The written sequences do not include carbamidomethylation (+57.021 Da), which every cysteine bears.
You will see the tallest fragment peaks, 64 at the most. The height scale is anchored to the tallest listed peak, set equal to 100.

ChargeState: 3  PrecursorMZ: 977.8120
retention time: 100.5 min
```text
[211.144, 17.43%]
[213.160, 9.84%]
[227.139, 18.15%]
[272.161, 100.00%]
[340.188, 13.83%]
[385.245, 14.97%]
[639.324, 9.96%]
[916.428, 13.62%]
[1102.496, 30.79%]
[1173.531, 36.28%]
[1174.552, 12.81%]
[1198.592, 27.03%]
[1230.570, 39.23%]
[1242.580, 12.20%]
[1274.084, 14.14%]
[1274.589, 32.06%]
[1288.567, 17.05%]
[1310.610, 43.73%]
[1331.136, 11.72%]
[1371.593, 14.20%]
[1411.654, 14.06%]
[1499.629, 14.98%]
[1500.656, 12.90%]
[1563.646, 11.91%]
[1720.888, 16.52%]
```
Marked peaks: 639.324 = y5; 916.428 = y7; 1102.496 = y9; 1173.531 = y10; 1288.567 = y11; 1563.646 = y13; 1230.570 = y21²⁺; 1274.084 = y22²⁺; 272.161 = b3; 385.245 = b4; 1371.593 = y12-CH4SO; 211.144 = PL internal; 213.160 = VL internal; 340.188 = PLE internal; 1274.589 = y22²⁺+i
Interpretation: TAVLSPLESLTQKQM[Oxidation]DAGENYFSVMR
Posterior probability: 90%
PTMs: oxidation on M15
Theoretical neutral mass: 2930.4154 Da
Mass error: -0.4 ppm
Explained intensity: 67%
Backbone bonds with an ion: 9 of 25
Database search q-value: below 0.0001
Protein match: Zinc ABC transporter substrate-binding protein AdcA (IGS65_001820, A0AAX1K462)
Residues: 275-300
Measured neutral mass: 2930.414 Da
Order not shown by the fragments: T1-V3, P6-K13, Q14-M15, G18-E19, N20-Y21, F22-R26

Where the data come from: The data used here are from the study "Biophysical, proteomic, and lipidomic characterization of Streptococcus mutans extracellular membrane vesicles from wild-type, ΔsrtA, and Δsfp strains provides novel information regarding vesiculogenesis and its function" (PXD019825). organism=Streptococcus mutans serotype C. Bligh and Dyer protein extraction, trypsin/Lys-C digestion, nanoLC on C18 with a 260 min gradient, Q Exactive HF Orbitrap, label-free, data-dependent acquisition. Sample conditions: material: cytoplasmic membrane; medium: Terleckyj defined medium; genotype: sfp deletion. Digestion: trypsin. MS instrument: Q Exactive HF.